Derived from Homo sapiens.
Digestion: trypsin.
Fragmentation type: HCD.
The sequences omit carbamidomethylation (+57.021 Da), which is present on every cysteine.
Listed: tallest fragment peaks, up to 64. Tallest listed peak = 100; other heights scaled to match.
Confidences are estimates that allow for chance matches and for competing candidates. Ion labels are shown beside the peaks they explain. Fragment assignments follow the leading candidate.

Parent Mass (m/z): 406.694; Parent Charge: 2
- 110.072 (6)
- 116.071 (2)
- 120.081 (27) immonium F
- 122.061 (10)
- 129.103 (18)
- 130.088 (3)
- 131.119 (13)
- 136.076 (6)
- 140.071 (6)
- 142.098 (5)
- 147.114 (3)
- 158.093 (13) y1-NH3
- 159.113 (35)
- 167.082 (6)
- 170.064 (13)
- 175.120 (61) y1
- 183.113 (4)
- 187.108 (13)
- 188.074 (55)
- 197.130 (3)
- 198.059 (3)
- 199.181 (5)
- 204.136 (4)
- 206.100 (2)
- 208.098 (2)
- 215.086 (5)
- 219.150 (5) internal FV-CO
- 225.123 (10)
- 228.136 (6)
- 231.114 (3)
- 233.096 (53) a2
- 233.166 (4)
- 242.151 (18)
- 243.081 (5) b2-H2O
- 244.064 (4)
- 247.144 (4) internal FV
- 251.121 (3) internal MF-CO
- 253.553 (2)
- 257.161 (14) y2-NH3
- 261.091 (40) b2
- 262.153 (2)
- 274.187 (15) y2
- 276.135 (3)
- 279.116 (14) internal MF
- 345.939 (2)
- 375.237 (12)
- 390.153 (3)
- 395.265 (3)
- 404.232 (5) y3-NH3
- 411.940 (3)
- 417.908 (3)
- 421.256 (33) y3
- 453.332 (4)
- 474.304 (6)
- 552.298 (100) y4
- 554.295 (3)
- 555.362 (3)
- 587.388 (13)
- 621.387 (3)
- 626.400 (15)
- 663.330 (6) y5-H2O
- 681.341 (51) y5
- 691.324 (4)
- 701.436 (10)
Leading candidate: MEMFVR 0.99
Bond coverage: 5 of 5
Protein's organism: Homo sapiens
Precursor neutral mass: 811.373 Da